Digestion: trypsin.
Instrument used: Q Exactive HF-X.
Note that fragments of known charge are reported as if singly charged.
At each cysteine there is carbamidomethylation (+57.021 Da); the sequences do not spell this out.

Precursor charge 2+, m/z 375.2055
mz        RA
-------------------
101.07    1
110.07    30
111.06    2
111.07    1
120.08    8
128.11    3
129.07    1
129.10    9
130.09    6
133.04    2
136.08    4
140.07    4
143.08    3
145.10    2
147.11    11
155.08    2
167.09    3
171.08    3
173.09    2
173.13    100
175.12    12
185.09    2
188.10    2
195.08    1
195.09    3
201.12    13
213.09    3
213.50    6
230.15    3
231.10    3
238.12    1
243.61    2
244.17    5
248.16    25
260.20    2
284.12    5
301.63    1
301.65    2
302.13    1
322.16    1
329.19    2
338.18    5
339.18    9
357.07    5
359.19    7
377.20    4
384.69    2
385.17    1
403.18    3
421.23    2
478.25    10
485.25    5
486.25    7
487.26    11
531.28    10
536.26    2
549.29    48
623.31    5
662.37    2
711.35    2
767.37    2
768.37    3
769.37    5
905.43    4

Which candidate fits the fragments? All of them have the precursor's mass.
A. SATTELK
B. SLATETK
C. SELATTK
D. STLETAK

B

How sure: 0.99
Peak labels: y1 147.11 | y2 248.16 | y3 377.20 | y4 478.25 | y5 549.29 | y6 662.37 | b2 201.12 | y1-H2O 129.10 | y1-NH3 130.09 | y2-H2O 230.15 | y3-H2O 359.19 | y5-H2O 531.28 | a2 173.13 | a3 244.17 | internal AT-CO 145.10 | internal AT-H2O 155.08 | internal AT 173.09 | internal TE-H2O 213.09 | internal TE 231.10 | internal ATE-H2O 284.12 | internal ATE 302.13 | internal ATET 403.18